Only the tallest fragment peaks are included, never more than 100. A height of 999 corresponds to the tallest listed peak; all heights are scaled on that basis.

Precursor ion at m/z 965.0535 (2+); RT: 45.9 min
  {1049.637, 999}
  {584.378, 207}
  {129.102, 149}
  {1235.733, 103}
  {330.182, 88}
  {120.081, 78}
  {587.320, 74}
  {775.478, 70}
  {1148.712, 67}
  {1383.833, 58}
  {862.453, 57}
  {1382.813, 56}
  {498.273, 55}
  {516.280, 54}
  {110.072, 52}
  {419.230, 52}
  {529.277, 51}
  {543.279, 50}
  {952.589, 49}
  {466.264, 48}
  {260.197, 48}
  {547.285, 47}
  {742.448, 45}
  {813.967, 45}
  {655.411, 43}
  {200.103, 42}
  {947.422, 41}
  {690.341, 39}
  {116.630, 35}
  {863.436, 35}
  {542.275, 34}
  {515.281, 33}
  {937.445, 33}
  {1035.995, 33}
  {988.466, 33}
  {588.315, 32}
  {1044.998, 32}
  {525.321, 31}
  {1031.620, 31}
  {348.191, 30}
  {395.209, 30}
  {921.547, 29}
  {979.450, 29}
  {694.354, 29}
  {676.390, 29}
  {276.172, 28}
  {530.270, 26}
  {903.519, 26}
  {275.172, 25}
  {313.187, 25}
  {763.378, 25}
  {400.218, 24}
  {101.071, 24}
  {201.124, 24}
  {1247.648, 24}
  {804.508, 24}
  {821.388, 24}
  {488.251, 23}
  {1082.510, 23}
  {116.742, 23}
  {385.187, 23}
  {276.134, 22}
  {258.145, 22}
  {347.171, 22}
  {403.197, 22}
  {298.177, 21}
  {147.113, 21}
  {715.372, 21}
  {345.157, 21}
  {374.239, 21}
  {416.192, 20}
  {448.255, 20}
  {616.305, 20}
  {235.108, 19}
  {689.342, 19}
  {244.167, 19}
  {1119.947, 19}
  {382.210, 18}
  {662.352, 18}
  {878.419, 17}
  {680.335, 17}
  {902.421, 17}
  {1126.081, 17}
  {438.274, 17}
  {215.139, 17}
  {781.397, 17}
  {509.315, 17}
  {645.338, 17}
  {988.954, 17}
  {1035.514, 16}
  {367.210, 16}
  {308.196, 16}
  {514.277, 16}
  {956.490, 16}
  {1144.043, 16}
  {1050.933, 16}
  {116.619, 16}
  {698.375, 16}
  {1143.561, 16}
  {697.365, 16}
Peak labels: 101.071 Imm-Q, 120.081 Imm-F, 129.102 y1-H2O, 147.113 y1, 200.103 AQ internal, 201.124 SL internal, 235.108 b2, 258.145 y2-NH3, 275.172 y2, 276.134 QF internal, 298.177 PLS internal, 308.196 PPL internal, 313.187 LAQ internal, 330.182 b3-H2O, 347.171 AQF internal, 348.191 b3, 374.239 y3, 400.218 SLAQ internal, 419.230 b4, 438.274 PLVQ internal, 466.264 PPLSA internal, 525.321 y10++, 529.277 b5-H2O, 530.270 b5-NH3, 547.285 b5, 584.378 y5, 655.411 y6, 694.354 b6, 742.448 y7, 763.378 b7-H2O, 781.397 b7, 862.453 b8-H2O, 863.436 b8-NH3, 952.589 y9, 1031.620 y10-H2O, 1049.637 y10, 1148.712 y11, 1235.733 y12, 1382.813 y13
Likeliest peptide: FSLAQFSVPPLSAPLVQK
Assignment confidence: fairly high, 90%
Theoretical neutral mass: 1928.0771 Da
Error: +7.9 ppm
Protein match: ABC-1 domain-containing protein (Celly_3162, F0RE24)
Taxon: Cellulophaga lytica

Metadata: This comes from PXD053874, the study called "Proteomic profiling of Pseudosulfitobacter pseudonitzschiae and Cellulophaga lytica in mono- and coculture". Species listed for the study: Cellulophaga lytica and Pseudosulfitobacter pseudonitzschiae. Experimental condition: material: cells from agar colonies; medium: RMAR agar (1.2% agar). The digestion used trypsin. The fragmentation method was HCD, and the measurements were made on Orbitrap Exploris 480.